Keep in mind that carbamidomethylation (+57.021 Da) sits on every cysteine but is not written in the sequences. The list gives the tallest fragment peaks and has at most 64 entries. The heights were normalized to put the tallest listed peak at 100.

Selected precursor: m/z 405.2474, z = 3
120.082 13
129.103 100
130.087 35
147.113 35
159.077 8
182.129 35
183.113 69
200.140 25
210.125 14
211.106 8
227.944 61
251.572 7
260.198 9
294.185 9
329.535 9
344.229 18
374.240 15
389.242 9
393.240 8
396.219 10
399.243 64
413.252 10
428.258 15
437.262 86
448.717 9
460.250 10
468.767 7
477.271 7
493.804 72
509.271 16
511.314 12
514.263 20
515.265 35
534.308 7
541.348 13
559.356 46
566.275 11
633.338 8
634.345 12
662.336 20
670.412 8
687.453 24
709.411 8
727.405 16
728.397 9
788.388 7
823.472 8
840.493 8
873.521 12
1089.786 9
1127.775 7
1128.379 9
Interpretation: QVLGEKGKNIK
Match probability: 99%
Modified residues: none | Chemical formula: C53H96N16O16 | Calculated monoisotopic mass: 1212.7190 Da | Intensity explained: 58% | Backbone bonds with an ion: 7 of 10 | Measured neutral mass: 1212.720 Da | Order not fixed by the main ion series: Q1-V2, G4-E5, G7-K8
Peak assignments: {"129.103": "y1-H2O+", "130.087": "y1-NH3+", "147.113": "y1+", "200.140": "a2+", "210.125": "b2-H2O+", "211.106": "b2-NH3+", "260.198": "y2+", "344.229": "y6++", "374.240": "y3+", "399.243": "precursor-H2O+++", "413.252": "int GKNI", "428.258": "y8-H2O++", "437.262": "y8++", "468.767": "b9-H2O++", "493.804": "y9++", "509.271": "b5-H2O+", "534.308": "b10++", "559.356": "y5+", "687.453": "y6+", "823.472": "b8-NH3+", "840.493": "b8+", "873.521": "y8+"}

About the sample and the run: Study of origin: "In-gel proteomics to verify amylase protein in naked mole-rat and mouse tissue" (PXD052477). The study covers Mus musculus and Heterocephalus glaber. Conditions of this sample: extract: in-gel tryptic digest. Proteins were proteolysed with trypsin. Precursors were fragmented using HCD; instrument: Orbitrap Exploris 480.